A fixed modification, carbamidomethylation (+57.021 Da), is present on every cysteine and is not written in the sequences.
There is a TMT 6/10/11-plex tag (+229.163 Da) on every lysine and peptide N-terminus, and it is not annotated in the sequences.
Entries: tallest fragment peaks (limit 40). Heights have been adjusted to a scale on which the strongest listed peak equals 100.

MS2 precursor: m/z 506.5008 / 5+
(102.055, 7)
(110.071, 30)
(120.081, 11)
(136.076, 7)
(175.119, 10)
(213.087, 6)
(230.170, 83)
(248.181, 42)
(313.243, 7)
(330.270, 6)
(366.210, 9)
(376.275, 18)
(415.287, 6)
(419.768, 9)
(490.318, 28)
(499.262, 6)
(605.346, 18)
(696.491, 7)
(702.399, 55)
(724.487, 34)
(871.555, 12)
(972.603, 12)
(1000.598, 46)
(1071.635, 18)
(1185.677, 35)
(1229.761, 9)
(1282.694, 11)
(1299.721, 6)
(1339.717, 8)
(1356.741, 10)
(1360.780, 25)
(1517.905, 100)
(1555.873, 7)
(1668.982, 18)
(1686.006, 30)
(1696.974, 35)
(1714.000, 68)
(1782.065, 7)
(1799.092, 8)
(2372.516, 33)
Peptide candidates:
  KHFEANNGKLPDNK - confident
Molecular formula: C102[13C]16H190N26[15N]4O30; Bonds covered: 12 of 13; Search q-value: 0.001; Taxon: Homo sapiens; Measured neutral mass: 2527.468 Da
Peak identities:
376.275 → y1
490.318 → y2
605.346 → y3
702.399 → y4
1229.761 → y7
724.487 → b2
871.555 → b3
1000.598 → b4
1071.635 → b5
1185.677 → b6
1299.721 → b7
1356.741 → b8
1714.000 → b9
1282.694 → b7-NH3
1339.717 → b8-NH3
1696.974 → b9-NH3
696.491 → a2
972.603 → a4
1686.006 → a9
213.087 → internal-PD
415.287 → internal-GK
102.055 → immonium E
110.071 → immonium H
120.081 → immonium F
230.170 → whole tag

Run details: The sample material stems from Homo sapiens. Conditions of this sample: material: esophageal biopsy; multiplexed: Barrett's esophagus, paired adjacent normal and non-Barrett's control biopsies. Protein cleavage by trypsin. MS/MS acquired on Q Exactive HF-X. Charge deconvolution was applied to those fragments whose charge was readable.